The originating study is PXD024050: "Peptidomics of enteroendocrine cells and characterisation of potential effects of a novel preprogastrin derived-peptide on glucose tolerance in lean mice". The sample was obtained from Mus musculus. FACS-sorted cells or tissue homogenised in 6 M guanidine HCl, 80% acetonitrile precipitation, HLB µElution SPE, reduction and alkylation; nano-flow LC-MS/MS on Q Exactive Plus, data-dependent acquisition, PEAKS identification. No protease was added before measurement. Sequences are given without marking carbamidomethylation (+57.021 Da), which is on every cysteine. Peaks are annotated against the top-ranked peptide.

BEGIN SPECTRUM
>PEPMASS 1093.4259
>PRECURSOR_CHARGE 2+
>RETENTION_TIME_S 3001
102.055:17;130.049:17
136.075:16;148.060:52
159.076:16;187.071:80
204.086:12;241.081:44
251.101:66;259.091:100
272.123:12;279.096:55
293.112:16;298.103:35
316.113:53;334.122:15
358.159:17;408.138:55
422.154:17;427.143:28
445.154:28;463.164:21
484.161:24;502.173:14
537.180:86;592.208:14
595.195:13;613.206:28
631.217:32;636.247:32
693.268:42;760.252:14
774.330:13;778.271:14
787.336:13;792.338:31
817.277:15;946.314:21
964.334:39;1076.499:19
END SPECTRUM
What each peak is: [(148.06, "y1 +E"), (334.12, "y3 +GE"), (463.16, "y4 +E"), (592.21, "y5 +E"), (778.27, "y7 +GE"), (964.33, "y9 +GE"), (279.10, "b2 +DY"), (408.14, "b3 +E"), (537.18, "b4 +E"), (636.25, "b5 +V"), (693.27, "b6 +G"), (792.34, "b7 +V"), (130.05, "y1-H2O"), (259.09, "y2-H2O"), (316.11, "y3-H2O"), (445.15, "y4-H2O"), (760.25, "y7-H2O"), (946.31, "y9-H2O"), (774.33, "b7-H2O"), (251.10, "a2"), (159.08, "internal-EG-CO"), (187.07, "internal-EG"), (272.12, "internal-GVD"), (293.11, "internal-YE"), (358.16, "internal-EEV"), (422.15, "internal-YEE"), (102.06, "imm E"), (136.08, "imm Y")]
Sequence: DYEEVGVDSVEGEGEEEGEE [99%]
Modified residues: none
Elemental formula: C88H128N20O45
Mass error: +1.4 ppm
Intensity explained: 78%
Backbone bonds with an ion: 12 of 19
Residues the ladder does not order: D1-Y2, D8-E11, G12-E13, G14-E15, G18-E19